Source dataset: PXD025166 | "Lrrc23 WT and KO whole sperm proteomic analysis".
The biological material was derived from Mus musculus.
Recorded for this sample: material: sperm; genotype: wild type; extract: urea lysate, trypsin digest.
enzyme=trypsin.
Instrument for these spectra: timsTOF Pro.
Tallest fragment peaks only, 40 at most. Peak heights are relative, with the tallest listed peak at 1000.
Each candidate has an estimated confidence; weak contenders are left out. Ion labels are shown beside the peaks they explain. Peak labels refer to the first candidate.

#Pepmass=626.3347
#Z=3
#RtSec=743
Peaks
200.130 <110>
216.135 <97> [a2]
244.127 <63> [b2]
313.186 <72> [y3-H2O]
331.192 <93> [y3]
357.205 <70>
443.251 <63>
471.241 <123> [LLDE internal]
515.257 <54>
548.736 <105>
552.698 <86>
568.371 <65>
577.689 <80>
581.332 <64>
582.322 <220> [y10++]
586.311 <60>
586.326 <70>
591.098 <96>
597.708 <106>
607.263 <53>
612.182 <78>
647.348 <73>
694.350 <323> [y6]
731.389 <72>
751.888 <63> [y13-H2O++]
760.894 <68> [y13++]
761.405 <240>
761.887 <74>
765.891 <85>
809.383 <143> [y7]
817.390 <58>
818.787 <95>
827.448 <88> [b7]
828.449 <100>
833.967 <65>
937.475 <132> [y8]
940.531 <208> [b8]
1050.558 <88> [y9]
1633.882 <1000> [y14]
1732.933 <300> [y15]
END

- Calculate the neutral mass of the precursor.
  1875.982 Da, obtained as 3 × (m/z − 1.00728).

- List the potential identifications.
  * [+57.0215]-SVLLDEILKDPEHPSK: 0.85
* other: 0.15

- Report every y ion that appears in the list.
  y3, y6, y7, y8, y9, y10, y13, y14 and y15.

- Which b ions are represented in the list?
  b2, b7 and b8.